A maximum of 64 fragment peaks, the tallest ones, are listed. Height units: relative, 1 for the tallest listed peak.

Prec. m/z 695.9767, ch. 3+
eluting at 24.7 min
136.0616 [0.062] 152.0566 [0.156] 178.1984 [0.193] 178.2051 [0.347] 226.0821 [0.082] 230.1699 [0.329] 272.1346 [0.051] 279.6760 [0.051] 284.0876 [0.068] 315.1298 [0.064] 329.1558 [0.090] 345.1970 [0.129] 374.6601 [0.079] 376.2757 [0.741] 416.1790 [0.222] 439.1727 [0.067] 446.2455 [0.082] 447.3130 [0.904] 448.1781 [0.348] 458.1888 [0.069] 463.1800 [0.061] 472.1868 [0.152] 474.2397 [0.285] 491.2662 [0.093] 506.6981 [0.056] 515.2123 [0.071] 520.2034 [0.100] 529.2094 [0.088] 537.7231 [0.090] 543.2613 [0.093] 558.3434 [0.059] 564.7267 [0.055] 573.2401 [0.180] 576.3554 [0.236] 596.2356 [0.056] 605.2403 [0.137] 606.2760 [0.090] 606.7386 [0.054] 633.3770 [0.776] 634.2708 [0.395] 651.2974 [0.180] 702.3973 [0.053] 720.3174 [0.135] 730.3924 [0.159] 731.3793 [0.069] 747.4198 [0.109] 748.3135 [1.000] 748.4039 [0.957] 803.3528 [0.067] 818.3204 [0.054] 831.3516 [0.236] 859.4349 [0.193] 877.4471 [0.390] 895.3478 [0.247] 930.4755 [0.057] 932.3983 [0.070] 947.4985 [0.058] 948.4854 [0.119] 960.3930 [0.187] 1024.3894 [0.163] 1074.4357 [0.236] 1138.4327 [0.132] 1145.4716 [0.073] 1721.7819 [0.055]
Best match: [TMT6plex]-DEC[Carbamidomethyl]NM[Oxidation]ENAEN[Deamidated]GEAK[TMT6plex] (0.99)
Molecular formula: C76[13C]8H134N20[15N]2O35S2; Precursor error: +2.4 ppm; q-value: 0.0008; Source protein: High mobility group nucleosome-binding domain-containing protein 5 (Hmgn5, Q9JL35); Protein positions: 70-83; Order taken from the database: none
Ions assigned: whole tag at 230.1699; y3-H2O++ at 279.6760; internal ENA at 315.1298; b1 at 345.1970; y1 at 376.2757; a2 at 446.2455; y2 at 447.3130; b2 at 474.2397; y3-H2O at 558.3434; y3 at 576.3554; a3 at 606.2760; y4 at 633.3770; b3 at 634.2708; a4 at 720.3174; y5-H2O at 730.3924; y5-NH3 at 731.3793; b4 at 748.3135; y5 at 748.4039; b5-CH4SO at 831.3516; y6-H2O at 859.4349; y6 at 877.4471; b5 at 895.3478; y7-H2O at 930.4755; y7 at 948.4854; b6-CH4SO at 960.3930; b6 at 1024.3894; b7-CH4SO at 1074.4357; b7 at 1138.4327; b8-CH4SO at 1145.4716

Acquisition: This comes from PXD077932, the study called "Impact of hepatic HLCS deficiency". Organism of origin: Mus musculus. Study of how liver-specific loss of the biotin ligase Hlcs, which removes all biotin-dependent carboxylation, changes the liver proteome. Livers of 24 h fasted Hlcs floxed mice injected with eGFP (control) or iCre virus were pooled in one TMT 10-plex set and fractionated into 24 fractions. The sample: run type: fraction series; material: liver; genotype: Hlcs floxed; time: 24 h fasted; tmt mix: eGFP-injected control and iCre-injected Hlcs liver knockout; fraction: 19. Proteins were subjected to digestion with trypsin. These are HCD spectra acquired on Orbitrap Fusion Lumos.